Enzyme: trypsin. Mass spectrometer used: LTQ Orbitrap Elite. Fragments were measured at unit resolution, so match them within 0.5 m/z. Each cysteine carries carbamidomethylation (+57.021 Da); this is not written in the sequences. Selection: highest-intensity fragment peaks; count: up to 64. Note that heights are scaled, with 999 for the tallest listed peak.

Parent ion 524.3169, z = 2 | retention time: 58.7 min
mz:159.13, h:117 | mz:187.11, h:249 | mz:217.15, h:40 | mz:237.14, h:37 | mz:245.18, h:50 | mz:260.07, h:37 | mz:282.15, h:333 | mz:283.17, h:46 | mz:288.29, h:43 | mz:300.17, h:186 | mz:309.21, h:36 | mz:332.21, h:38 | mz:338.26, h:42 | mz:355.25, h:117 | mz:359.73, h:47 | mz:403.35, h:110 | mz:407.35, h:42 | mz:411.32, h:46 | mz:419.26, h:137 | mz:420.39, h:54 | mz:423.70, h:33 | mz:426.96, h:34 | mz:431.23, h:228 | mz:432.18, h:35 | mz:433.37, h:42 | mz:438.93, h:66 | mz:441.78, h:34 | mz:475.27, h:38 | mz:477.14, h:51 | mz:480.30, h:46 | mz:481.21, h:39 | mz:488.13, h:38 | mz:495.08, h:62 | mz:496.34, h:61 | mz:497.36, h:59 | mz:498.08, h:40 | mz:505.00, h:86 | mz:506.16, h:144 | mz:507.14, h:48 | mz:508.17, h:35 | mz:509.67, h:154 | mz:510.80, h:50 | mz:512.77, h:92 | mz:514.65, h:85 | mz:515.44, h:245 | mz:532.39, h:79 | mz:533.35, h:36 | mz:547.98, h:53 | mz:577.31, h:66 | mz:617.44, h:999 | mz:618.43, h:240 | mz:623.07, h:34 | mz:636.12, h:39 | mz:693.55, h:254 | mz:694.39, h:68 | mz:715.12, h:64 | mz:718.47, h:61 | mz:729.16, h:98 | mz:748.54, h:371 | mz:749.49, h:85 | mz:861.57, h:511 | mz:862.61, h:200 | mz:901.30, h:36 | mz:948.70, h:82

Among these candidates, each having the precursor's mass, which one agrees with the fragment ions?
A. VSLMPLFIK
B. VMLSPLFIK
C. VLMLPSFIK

Answer: A
Match counts for b and y ions: 12 for A, 8 for B and 5 for C.

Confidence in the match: very high, 99%
Identified fragments: 159.13 a(2), 187.11 b(2), 282.15 b(3)-H2O, 300.17 b(3), 309.21 y(5)++, 407.35 y(3), 431.23 b(4), 432.18 b(4) M+1, 515.44 parent-H2O++, 617.44 y(5), 618.43 y(5) M+1, 748.54 y(6), 749.49 y(6) M+1, 861.57 y(7), 862.61 y(7) M+1, 948.70 y(8)